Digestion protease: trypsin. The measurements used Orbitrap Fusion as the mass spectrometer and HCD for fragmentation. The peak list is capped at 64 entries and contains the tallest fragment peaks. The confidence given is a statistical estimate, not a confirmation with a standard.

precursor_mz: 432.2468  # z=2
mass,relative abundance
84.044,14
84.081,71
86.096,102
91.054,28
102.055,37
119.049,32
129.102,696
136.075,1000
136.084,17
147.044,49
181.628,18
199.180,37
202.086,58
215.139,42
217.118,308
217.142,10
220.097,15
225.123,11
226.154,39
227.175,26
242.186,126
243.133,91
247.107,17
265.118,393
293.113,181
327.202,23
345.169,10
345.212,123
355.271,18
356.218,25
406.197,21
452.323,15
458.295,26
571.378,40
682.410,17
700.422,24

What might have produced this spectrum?
YELLKPT (prob. 99%)

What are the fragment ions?
84.044 (immonium E-H2O), 84.081 (immonium K-NH3), 86.096 (immonium L/I), 102.055 (y1-H2O), 136.075 (immonium Y), 199.180 (internal LL-CO), 215.139 (internal EL-CO), 217.118 (y2), 225.123 (internal EL-H2O), 226.154 (internal KP), 227.175 (internal LL), 242.186 (internal LK), 243.133 (internal EL), 265.118 (a2), 293.113 (b2), 327.202 (y3-H2O), 345.212 (y3), 355.271 (internal LLK), 356.218 (internal ELL), 406.197 (b3), 452.323 (internal LLKP), 458.295 (y4), 571.378 (y5), 682.410 (y6-H2O), 700.422 (y6)

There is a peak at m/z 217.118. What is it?
m/z 217.118 is due to y2, that is, the last 2 residues (PT), charge 1+.

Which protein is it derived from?
Lipoxygenase 2, chloroplastic (LOX2, P38418), residues 874 to 880; the same sequence is also encoded elsewhere (other genes: 4).

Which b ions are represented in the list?
b2 and b3.